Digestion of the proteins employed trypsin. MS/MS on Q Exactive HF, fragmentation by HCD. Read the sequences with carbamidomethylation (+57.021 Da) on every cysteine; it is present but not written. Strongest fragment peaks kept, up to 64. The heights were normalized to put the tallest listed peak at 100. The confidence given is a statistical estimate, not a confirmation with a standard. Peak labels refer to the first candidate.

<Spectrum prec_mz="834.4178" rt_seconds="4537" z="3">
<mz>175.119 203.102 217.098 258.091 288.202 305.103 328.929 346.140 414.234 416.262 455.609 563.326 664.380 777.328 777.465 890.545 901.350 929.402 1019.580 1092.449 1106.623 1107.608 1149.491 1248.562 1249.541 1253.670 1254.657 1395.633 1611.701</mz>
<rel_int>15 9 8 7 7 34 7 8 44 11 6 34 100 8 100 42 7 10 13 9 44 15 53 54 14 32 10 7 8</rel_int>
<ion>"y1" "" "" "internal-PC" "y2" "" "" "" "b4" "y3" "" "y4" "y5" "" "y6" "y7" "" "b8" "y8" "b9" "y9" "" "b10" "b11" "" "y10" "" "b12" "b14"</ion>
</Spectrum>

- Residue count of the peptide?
  Residues: 21.

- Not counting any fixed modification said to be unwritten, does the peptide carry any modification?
  No, none.

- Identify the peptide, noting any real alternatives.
  KGEVPCEEYGVFSEILTFQIR
Match probability: 0.99
Other possibilities: n/a